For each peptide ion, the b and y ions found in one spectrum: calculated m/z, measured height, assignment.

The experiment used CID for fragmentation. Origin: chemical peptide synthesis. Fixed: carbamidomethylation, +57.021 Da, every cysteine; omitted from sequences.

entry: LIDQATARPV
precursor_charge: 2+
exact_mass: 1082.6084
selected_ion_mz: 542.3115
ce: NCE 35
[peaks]
mass=215.139, height=46 <y(2)>
mass=227.175, height=12 <b(2)>
mass=342.202, height=7 <b(3)>
mass=371.240, height=20 <y(3)>
mass=429.227, height=12 <y(8)²⁺>
mass=435.246, height=17 <b(8)²⁺>
mass=442.277, height=34 <y(4)>
mass=470.261, height=17 <b(4)>
mass=483.772, height=49 <b(9)²⁺>
mass=485.769, height=7 <y(9)²⁺>
mass=614.362, height=20 <y(6)>
mass=642.346, height=13 <b(6)>
mass=713.383, height=9 <b(7)>
mass=742.421, height=10 <y(7)>
mass=857.448, height=55 <y(8)>
mass=869.484, height=100 <b(8)>
mass=966.537, height=1 <b(9)>
$$$$

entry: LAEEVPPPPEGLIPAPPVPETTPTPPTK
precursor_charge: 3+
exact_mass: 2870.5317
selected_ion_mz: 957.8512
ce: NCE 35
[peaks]
mass=442.266, height=3 <y(4)>
mass=443.214, height=2 <b(4)>
mass=534.782, height=3 <y(10)²⁺>
mass=542.282, height=12 <b(5)>
mass=543.314, height=5 <y(5)>
mass=639.335, height=1 <b(6)>
mass=640.366, height=2 <y(6)>
mass=681.369, height=100 <y(13)²⁺>
mass=716.888, height=1 <y(14)²⁺>
mass=736.388, height=2 <b(7)>
mass=741.414, height=2 <y(7)>
mass=765.414, height=67 <y(15)²⁺>
mass=821.956, height=4 <y(16)²⁺>
mass=833.440, height=2 <b(8)>
mass=842.462, height=3 <y(8)>
mass=907.009, height=3 <y(18)²⁺>
mass=930.493, height=4 <b(9)>
mass=971.504, height=1 <y(9)>
mass=1020.057, height=2 <y(20)²⁺>
mass=1059.536, height=3 <b(10)>
mass=1068.557, height=13 <y(10)>
mass=1116.557, height=3 <b(11)>
mass=1117.109, height=5 <y(22)²⁺>
mass=1165.636, height=72 <y(23)²⁺>
mass=1167.626, height=2 <y(11)>
mass=1229.641, height=8 <b(12)>
mass=1264.678, height=5 <y(12)>
mass=1279.691, height=1 <y(25)²⁺>
mass=1342.725, height=34 <b(13)>
mass=1344.213, height=24 <y(26)²⁺>
mass=1361.731, height=9 <y(13)>
mass=1432.768, height=1 <y(14)>
mass=1510.815, height=18 <b(15)>
mass=1529.821, height=9 <y(15)>
mass=1803.989, height=2 <b(18)>
$$$$

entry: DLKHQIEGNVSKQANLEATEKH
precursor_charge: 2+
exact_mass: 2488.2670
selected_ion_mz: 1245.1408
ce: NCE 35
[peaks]
mass=413.214, height=1 <y(3)>
mass=514.262, height=1 <y(4)>
mass=585.299, height=5 <y(5)>
mass=622.331, height=4 <b(5)>
mass=714.342, height=3 <y(6)>
mass=735.415, height=7 <b(6)>
mass=827.426, height=3 <y(7)>
mass=864.457, height=13 <b(7)>
mass=888.474, height=3 <b(16)²⁺>
mass=921.479, height=3 <b(8)>
mass=941.469, height=5 <y(8)>
mass=952.995, height=4 <b(17)²⁺>
mass=988.513, height=8 <b(18)²⁺>
mass=998.508, height=5 <y(18)²⁺>
mass=1012.506, height=7 <y(9)>
mass=1035.522, height=5 <b(9)>
mass=1039.037, height=9 <b(19)²⁺>
mass=1067.038, height=28 <y(19)²⁺>
mass=1103.559, height=35 <b(20)²⁺>
mass=1131.085, height=7 <y(20)²⁺>
mass=1134.590, height=14 <b(10)>
mass=1140.564, height=5 <y(10)>
mass=1167.606, height=100 <b(21)²⁺>
mass=1187.627, height=49 <y(21)²⁺>
mass=1221.622, height=5 <b(11)>
mass=1268.659, height=3 <y(11)>
mass=1349.717, height=9 <b(12)>
mass=1355.691, height=12 <y(12)>
mass=1454.760, height=5 <y(13)>
mass=1477.776, height=4 <b(13)>
mass=1548.813, height=7 <b(14)>
mass=1568.803, height=2 <y(14)>
mass=1625.824, height=15 <y(15)>
mass=1662.856, height=4 <b(15)>
mass=1754.867, height=7 <y(16)>
mass=1775.940, height=5 <b(16)>
mass=1867.951, height=4 <y(17)>
mass=1904.982, height=7 <b(17)>
mass=1976.020, height=3 <b(18)>
mass=1996.009, height=2 <y(18)>
$$$$

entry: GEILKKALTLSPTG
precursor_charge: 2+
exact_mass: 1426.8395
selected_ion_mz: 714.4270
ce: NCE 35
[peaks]
mass=274.140, height=48 <y(3)>
mass=300.155, height=14 <b(3)>
mass=361.172, height=31 <y(4)>
mass=413.239, height=10 <b(4)>
mass=427.279, height=1 <b(8)²⁺>
mass=474.256, height=3 <y(5)>
mass=477.803, height=1 <b(9)²⁺>
mass=508.311, height=16 <y(10)²⁺>
mass=534.345, height=3 <b(10)²⁺>
mass=541.334, height=2 <b(5)>
mass=564.853, height=8 <y(11)²⁺>
mass=575.304, height=15 <y(6)>
mass=577.861, height=4 <b(11)²⁺>
mass=621.395, height=100 <y(12)²⁺>
mass=626.387, height=8 <b(12)²⁺>
mass=669.429, height=13 <b(6)>
mass=676.911, height=47 <b(13)²⁺>
mass=685.916, height=5 <y(13)²⁺>
mass=688.388, height=12 <y(7)>
mass=740.466, height=11 <b(7)>
mass=759.425, height=2 <y(8)>
mass=853.551, height=45 <b(8)>
mass=887.520, height=22 <y(9)>
mass=954.598, height=18 <b(9)>
mass=1015.615, height=16 <y(10)>
mass=1067.682, height=60 <b(10)>
mass=1128.699, height=7 <y(11)>
mass=1154.714, height=82 <b(11)>
$$$$

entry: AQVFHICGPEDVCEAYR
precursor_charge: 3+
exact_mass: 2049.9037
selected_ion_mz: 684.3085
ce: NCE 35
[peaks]
mass=200.103, height=4 <b(2)>
mass=299.171, height=4 <b(3)>
mass=338.182, height=14 <y(2)>
mass=349.650, height=8 <y(5)²⁺>
mass=399.184, height=9 <y(6)²⁺>
mass=409.219, height=15 <y(3)>
mass=428.710, height=2 <b(7)²⁺>
mass=456.698, height=2 <y(7)²⁺>
mass=457.221, height=2 <b(8)²⁺>
mass=505.747, height=2 <b(9)²⁺>
mass=521.219, height=1 <y(8)²⁺>
mass=538.262, height=26 <y(4)>
mass=569.745, height=38 <y(9)²⁺>
mass=583.299, height=5 <b(5)>
mass=598.256, height=29 <y(10)²⁺>
mass=627.782, height=67 <b(11)²⁺>
mass=677.316, height=3 <b(12)²⁺>
mass=696.383, height=7 <b(6)>
mass=698.293, height=100 <y(5)>
mass=734.813, height=5 <y(12)²⁺>
mass=757.332, height=15 <b(13)²⁺>
mass=797.361, height=18 <y(6)>
mass=803.343, height=6 <y(13)²⁺>
mass=821.853, height=11 <b(14)²⁺>
mass=856.413, height=21 <b(7)>
mass=857.372, height=30 <b(15)²⁺>
mass=876.877, height=36 <y(14)²⁺>
mass=912.388, height=22 <y(7)>
mass=913.435, height=25 <b(8)>
mass=926.411, height=96 <y(15)²⁺>
mass=938.903, height=11 <b(16)²⁺>
mass=1041.431, height=3 <y(8)>
mass=1138.483, height=3 <y(9)>
mass=1139.530, height=5 <b(10)>
mass=1195.505, height=3 <y(10)>
mass=1254.557, height=4 <b(11)>
mass=1353.626, height=4 <b(12)>
mass=1355.536, height=2 <y(11)>
$$$$

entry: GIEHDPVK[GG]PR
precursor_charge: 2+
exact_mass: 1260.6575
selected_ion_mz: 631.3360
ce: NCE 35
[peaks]
mass=272.172, height=13 <y(2)>
mass=437.214, height=11 <b(4)>
mass=481.762, height=40 <y(7)²⁺>
mass=514.310, height=7 <y(3)>
mass=544.280, height=1 <b(9)²⁺>
mass=546.283, height=13 <y(8)²⁺>
mass=552.241, height=60 <b(5)>
mass=602.825, height=5 <y(9)²⁺>
mass=613.378, height=16 <y(4)>
mass=710.431, height=100 <y(5)>
mass=748.362, height=3 <b(7)>
mass=825.458, height=28 <y(6)>
mass=962.517, height=4 <y(7)>
mass=990.500, height=12 <b(8)>
mass=1091.559, height=2 <y(8)>
$$$$